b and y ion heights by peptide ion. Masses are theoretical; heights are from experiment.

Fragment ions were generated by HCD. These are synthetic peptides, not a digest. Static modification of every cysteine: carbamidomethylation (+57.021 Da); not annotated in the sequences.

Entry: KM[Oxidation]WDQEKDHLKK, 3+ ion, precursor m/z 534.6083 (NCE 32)
	1140.601[100] (y(9))
	897.515[107] (y(7))
	834.345[117] (b(6))
	768.473[309] (y(6))
	737.361[722] (y(11)^2+)
	728.356[383] (b(11)^2+)
	664.309[715] (b(10)^2+)
	663.844[548] (y(10)^2+)
	640.378[524] (y(5))
	607.767[335] (b(9)^2+)
	577.244[434] (b(4))
	570.804[158] (y(9)^2+)
	525.351[470] (y(4))
	462.217[76] (b(3))
	388.292[245] (y(3))
	384.740[74] (y(6)^2+)
	320.692[67] (y(5)^2+)
	276.138[173] (b(2))
	275.208[591] (y(2))
	263.179[122] (y(4)^2+)
	147.113[999] (y(1))

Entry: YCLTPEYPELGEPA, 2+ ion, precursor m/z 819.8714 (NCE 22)
	1452.635[445] (b(12))
	1323.593[18] (b(11))
	1266.571[65] (b(10))
	1202.558[14] (y(11))
	1153.487[44] (b(9))
	1101.510[205] (y(10))
	1024.444[5] (b(8))
	927.392[364] (b(7))
	875.415[62] (y(8))
	764.328[66] (b(6))
	712.351[552] (y(7))
	538.233[180] (b(4))
	486.256[34] (y(5))
	437.185[36] (b(3))
	373.172[20] (y(4))
	324.101[51] (b(2))
	316.150[13] (y(3))
	187.108[999] (y(2))

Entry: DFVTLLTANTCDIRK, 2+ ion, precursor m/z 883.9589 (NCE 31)
	1405.747[236] (y(12))
	1304.699[200] (y(11))
	1191.615[679] (y(10))
	1078.531[999] (y(9))
	977.483[474] (y(8))
	906.446[282] (y(7))
	826.445[29] (y(14)^2+)
	792.403[109] (y(6))
	790.435[35] (b(7))
	752.911[97] (y(13)^2+)
	703.377[184] (y(12)^2+)
	691.356[73] (y(5))
	689.387[90] (b(6))
	652.853[123] (y(11)^2+)
	596.311[75] (y(10)^2+)
	576.303[165] (b(5))
	539.769[32] (y(9)^2+)
	531.325[13] (y(4))
	463.219[318] (b(4))
	416.298[216] (y(3))
	362.171[221] (b(3))
	303.214[72] (y(2))
	263.103[520] (b(2))
	147.113[34] (y(1))

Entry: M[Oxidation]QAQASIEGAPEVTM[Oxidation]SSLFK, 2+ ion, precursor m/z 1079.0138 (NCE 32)
	1682.831[159] (y(16))
	1611.793[220] (y(15))
	1524.761[177] (y(14))
	1411.677[438] (y(13))
	1282.635[419] (y(12))
	1225.613[66] (y(11))
	1154.576[999] (y(10))
	829.412[226] (y(7))
	728.365[269] (y(6))
	581.329[93] (y(5))
	546.234[270] (b(5))
	475.197[268] (b(4))
	347.138[642] (b(3))
	276.101[609] (b(2))
	147.113[39] (y(1))

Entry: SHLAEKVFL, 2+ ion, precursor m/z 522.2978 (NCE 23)
	912.494[100] (b(8))
	819.497[733] (y(7))
	765.425[419] (b(7))
	706.413[484] (y(6))
	666.357[119] (b(6))
	635.376[96] (y(5))
	538.262[99] (b(5))
	506.334[40] (y(4))
	478.782[155] (y(8)^2+)
	456.751[641] (b(8)^2+)
	409.219[87] (b(4))
	383.216[85] (b(7)^2+)
	338.182[429] (b(3))
	279.170[439] (y(2))
	225.098[999] (b(2))
	132.102[96] (y(1))

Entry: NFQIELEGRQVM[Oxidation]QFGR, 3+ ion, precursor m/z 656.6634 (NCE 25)
	853.936[970] (y(14)^2+)
	789.906[999] (y(13)^2+)
	733.364[763] (y(12)^2+)
	668.843[268] (y(11)^2+)
	612.301[179] (y(10)^2+)
	547.780[230] (y(9)^2+)
	503.261[59] (b(4))
	390.177[249] (b(3))
	262.119[164] (b(2))

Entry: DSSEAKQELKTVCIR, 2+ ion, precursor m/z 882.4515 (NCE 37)
	1345.762[181] (y(11))
	1274.725[313] (y(10))
	1146.630[999] (y(9))
	1018.571[911] (y(8))
	889.529[826] (y(7))
	875.374[75] (b(8))
	824.938[112] (y(14)^2+)
	776.445[635] (y(6))
	746.332[95] (b(7))
	673.385[119] (y(11)^2+)
	648.350[626] (y(5))
	637.866[227] (y(10)^2+)
	547.302[253] (y(4))
	490.178[142] (b(5))
	448.234[290] (y(3))
	419.141[190] (b(4))
	290.098[82] (b(3))
	288.203[125] (y(2))
	203.066[241] (b(2))
	175.119[711] (y(1))

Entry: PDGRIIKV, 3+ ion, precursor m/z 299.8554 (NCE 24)
	652.378[221] (b(6))
	539.294[96] (b(5))
	426.210[76] (b(4))
	400.753[848] (y(7)^2+)
	390.740[211] (b(7)^2+)
	359.265[353] (y(3))
	343.240[213] (y(6)^2+)
	326.692[130] (b(6)^2+)
	270.150[77] (b(5)^2+)
	246.181[999] (y(2))
	213.608[47] (b(4)^2+)
	213.087[90] (b(2))
	118.086[886] (y(1))

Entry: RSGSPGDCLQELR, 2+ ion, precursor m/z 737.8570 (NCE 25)
	1318.606[112] (y(12))
	1300.595[151] (b(12))
	1187.511[573] (b(11))
	1087.520[118] (y(9))
	933.446[47] (y(7))
	818.419[859] (y(6))
	657.295[999] (b(7))
	650.801[72] (b(12)^2+)
	594.259[116] (b(11)^2+)
	544.264[58] (y(9)^2+)
	388.194[131] (b(4))
	288.203[802] (y(2))
	175.119[255] (y(1))

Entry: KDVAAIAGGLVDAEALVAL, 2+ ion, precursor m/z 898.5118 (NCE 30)
	1494.816[62] (b(16))
	1381.732[188] (b(15))
	1310.695[93] (b(14))
	1181.652[83] (b(13))
	1110.615[75] (b(12))
	995.588[188] (b(11))
	896.520[166] (b(10))
	832.965[56] (b(18)^2+)
	797.446[55] (b(17)^2+)
	783.436[97] (b(9))
	747.912[164] (b(16)^2+)
	726.414[49] (b(8))
	691.370[934] (b(15)^2+)
	669.393[240] (b(7))
	655.851[999] (b(14)^2+)
	598.356[414] (b(6))
	591.330[241] (b(13)^2+)
	555.811[211] (b(12)^2+)
	498.298[66] (b(11)^2+)
	485.272[256] (b(5))
	448.764[50] (b(10)^2+)
	414.235[86] (b(4))
	343.198[65] (b(3))
	302.207[74] (y(3))
	244.129[28] (b(2))
	203.139[160] (y(2))
	132.102[71] (y(1))

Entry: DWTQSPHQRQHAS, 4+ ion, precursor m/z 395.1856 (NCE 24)
	638.811[57] (y(11)^2+)
	588.287[105] (y(10)^2+)
	524.258[783] (y(9)^2+)
	480.742[209] (y(8)^2+)
	432.215[182] (y(7)^2+)
	426.210[999] (y(11)^3+)
	392.527[73] (y(10)^3+)
	302.114[192] (b(2))
	106.050[276] (y(1))

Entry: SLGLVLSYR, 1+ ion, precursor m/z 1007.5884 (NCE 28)
	807.472[157] (y(7))
	670.413[219] (b(7))
	637.367[102] (y(5))
	583.381[254] (b(6))
	538.298[98] (y(4))
	470.297[688] (b(5))
	425.214[188] (y(3))
	371.229[547] (b(4))
	338.182[173] (y(2))
	258.145[244] (b(3))
	175.119[999] (y(1))